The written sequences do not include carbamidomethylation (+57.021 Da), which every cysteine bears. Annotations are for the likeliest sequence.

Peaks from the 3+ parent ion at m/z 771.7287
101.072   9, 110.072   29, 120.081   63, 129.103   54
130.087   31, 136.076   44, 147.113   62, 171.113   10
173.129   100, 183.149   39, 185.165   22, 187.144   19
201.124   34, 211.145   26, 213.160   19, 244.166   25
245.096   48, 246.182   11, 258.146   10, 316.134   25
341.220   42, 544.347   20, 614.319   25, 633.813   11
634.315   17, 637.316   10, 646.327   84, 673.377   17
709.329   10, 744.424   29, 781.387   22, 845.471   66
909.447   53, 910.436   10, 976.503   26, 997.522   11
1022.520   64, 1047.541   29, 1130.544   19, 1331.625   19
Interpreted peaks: 173.13 = a2, 646.33 = y12^2, 845.47 = y8, 1022.52 = b9, 147.11 = y1, 129.10 = y1-H2O, 909.45 = b8, 245.10 = internal PM[+15.9949], 341.22 = internal VQL, 183.15 = internal LP-CO, 201.12 = b2, 130.09 = y1-NH3, 1047.54 = y10, 744.42 = y7, 110.07 = immonium H, 211.15 = internal LP, 316.13 = internal PM[+15.9949]A, 781.39 = b7, 544.35 = y5, 633.81 = b11^2, 246.18 = y2, 171.11 = internal AV, 637.32 = y12-H2O^2, 101.07 = immonium Q
Sequences that fit: {"SLTDQHVQLPM[+15.9949]AMTAENLAVK": "99%"}
Molecular formula: C98H165N27O33S2 | Theoretical neutral mass: 2312.1505 Da | Precursor error: +6.0 ppm | Share of listed intensity explained: 72% | Backbone bonds with an ion: 10 of 20 | Protein match: 3-ketoacyl-CoA thiolase, mitochondrial (ACAA2, P42765) | Position in protein: 151-171 | Taxon: Homo sapiens

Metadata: Derived from Homo sapiens. Fragmentation type: HCD.